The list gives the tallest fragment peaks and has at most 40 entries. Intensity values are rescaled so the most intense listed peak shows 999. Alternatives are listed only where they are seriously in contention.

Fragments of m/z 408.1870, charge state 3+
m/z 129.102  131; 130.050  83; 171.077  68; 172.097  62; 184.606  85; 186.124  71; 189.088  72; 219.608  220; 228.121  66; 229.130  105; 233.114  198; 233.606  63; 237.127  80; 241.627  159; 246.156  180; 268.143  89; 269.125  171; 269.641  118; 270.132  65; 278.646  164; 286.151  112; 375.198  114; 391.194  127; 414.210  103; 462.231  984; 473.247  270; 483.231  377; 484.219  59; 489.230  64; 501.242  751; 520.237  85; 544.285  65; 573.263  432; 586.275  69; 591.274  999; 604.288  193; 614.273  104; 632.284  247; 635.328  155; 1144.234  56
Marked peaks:
* 246.156 = y2
* 375.198 = y3
* 462.231 = y4
* 591.274 = y5
* 286.151 = b2
* 414.210 = b3
* 501.242 = b4
* 632.284 = b5
* 229.130 = y2-NH3
* 573.263 = y5-H2O
* 268.143 = b2-H2O
* 269.125 = b2-NH3
* 483.231 = b4-H2O
* 484.219 = b4-NH3
* 614.273 = b5-H2O
* 473.247 = a4
* 604.288 = a5
Putative IDs:
* ERQSMESERA: 0.99
PTMs: none; Theoretical neutral mass: 1221.5408 Da; Backbone bonds with an ion: 7 of 9; Precursor neutral mass: 1221.539 Da; Residues the ladder does not order: E1-R2, R9-A10

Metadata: Proteins were proteolysed with Asp-N. For these measurements the instrument was Orbitrap Exploris 480 and fragmentation was done by HCD.